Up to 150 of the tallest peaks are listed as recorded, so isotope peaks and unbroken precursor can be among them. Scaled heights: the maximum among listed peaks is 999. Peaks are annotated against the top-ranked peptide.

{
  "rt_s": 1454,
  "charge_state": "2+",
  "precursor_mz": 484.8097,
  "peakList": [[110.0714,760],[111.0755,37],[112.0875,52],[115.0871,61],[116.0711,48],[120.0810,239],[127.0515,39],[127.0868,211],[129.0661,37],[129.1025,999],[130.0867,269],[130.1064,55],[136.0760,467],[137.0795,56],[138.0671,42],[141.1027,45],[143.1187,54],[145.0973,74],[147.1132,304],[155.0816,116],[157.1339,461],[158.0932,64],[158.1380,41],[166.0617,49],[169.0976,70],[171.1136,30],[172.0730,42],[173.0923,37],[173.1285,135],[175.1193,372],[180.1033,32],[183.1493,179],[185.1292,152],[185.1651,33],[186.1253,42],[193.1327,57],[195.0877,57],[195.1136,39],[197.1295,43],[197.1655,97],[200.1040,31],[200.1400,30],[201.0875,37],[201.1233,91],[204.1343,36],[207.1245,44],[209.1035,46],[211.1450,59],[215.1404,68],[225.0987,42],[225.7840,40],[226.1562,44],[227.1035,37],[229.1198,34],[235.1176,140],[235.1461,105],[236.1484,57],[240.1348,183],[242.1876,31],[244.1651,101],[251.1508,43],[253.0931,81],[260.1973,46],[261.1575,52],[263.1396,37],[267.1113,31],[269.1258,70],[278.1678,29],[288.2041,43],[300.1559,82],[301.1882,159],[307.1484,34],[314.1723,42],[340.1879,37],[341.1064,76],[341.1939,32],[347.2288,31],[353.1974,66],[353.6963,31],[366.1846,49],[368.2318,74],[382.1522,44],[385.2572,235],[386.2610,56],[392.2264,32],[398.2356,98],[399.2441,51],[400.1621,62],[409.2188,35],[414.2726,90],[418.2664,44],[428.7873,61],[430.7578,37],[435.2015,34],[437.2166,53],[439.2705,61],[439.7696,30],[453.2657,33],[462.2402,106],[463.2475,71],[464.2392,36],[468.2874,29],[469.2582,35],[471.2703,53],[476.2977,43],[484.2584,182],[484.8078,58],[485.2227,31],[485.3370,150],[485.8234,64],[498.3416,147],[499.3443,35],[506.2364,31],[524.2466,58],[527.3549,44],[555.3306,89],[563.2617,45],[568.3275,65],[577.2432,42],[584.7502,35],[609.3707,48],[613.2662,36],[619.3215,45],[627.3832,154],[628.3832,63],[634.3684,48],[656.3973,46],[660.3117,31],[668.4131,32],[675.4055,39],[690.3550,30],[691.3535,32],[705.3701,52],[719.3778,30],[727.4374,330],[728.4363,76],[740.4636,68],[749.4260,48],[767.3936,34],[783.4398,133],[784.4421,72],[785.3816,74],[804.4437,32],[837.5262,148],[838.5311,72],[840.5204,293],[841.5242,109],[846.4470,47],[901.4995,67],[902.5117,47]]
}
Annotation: 147.1132 y1; 244.1651 y2; 301.1882 y3; 414.2726 y4; 527.3549 y5; 656.3973 y6; 727.4374 y7; 840.5204 y8; 242.1876 b2; 129.1025 y1-18; 130.0867 y1-17; 226.1562 y2-18; 476.2977 prec-17^2; 484.8078 prec^2; 130.1064 y1-18 iso1; 728.4363 y7 iso1; 841.5242 y8 iso1
First choice: KLAEILGPK
Estimated confidence: very high
Modified residues: none
Mass error: -1.8 ppm
Intensity explained: 23%
Neutral mass: 967.605 Da
Stretches of unproven order: none

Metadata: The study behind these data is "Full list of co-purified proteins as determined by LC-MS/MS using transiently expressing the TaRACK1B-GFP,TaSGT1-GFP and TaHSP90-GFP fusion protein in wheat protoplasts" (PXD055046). Species sampled: Triticum aestivum. Digestion: trypsin. The method of fragmentation was HCD.